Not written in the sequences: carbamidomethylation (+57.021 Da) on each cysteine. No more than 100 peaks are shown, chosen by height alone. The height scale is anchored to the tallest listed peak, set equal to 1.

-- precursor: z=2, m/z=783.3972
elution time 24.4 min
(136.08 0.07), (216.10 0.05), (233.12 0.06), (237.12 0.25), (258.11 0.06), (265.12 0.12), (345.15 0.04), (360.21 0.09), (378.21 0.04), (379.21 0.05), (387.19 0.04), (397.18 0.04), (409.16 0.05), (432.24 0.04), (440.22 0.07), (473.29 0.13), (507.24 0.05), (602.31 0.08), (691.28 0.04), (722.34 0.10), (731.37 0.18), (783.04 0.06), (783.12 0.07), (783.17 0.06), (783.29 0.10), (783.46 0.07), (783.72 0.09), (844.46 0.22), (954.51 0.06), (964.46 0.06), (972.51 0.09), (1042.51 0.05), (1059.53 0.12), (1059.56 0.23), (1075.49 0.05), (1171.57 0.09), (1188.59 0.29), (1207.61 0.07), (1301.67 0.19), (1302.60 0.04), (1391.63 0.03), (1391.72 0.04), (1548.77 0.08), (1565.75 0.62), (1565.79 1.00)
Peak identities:
- parent, 1565.79
- y10, 1188.59
- a2, 237.12
- y7, 844.46
- y11, 1301.67
- y6, 731.37
- y4, 473.29
- b2, 265.12
- y9, 1059.53
- b6, 722.34
- y10-NH3, 1171.57
- y8, 972.51
- y5, 602.31
- immonium Y, 136.08
- b8, 964.46
- y8-H2O, 954.51
- b9-H2O, 1075.49
- b4, 507.24
- y9-NH3, 1042.51
- b3, 378.21
Best hit: TYLESQLEELGQR, probability 0.99
Modifications: none
Formula: C67H108N18O25
Mass error: +4.2 ppm
Bond coverage: 8 of 12
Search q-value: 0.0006
Measured neutral mass: 1564.780 Da

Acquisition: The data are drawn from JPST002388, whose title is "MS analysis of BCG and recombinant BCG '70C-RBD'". Conditions of this sample: organism: Mycobacterium bovis BCG; medium: Sauton medium; extract: SDS-PAGE gel band, in-gel trypsin digest. Enzyme used for proteolysis: trypsin. Analysis was carried out on TripleTOF 5600.